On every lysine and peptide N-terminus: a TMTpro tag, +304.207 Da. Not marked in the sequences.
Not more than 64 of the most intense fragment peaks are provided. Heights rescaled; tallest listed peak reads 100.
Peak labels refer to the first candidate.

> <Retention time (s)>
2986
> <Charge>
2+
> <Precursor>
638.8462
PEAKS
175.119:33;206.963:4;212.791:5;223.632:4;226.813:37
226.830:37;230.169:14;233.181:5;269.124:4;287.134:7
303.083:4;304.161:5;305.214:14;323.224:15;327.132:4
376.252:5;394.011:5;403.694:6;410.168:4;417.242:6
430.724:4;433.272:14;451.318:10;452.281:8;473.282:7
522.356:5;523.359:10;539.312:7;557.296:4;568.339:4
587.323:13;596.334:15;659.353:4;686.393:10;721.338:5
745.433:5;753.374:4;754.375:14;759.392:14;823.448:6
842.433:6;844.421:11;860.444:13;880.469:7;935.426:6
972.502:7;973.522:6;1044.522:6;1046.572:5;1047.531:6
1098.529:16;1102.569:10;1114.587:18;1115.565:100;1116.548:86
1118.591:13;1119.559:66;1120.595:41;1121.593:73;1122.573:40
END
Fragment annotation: 175.12 y1+, 287.13 y2-NH3+, 304.16 y2+, 305.21 tag ion, 417.24 y3+, 433.27 b1+, 568.34 a2+, 596.33 b2+, 759.39 b3+, 842.43 b4-H2O+, 844.42 y6+, 860.44 b4+, 973.52 b5+, 1102.57 b6+
Rank 1: QYYTLER
Confidence in the match: 99%
Modified residues: only the fixed ones
Formula: C52[13C]7H90N12[15N]2O17
Precursor error: -0.4 ppm
Order not shown by the fragments: none

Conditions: Protein cleavage by trypsin. Spectrometer: Orbitrap Fusion Lumos.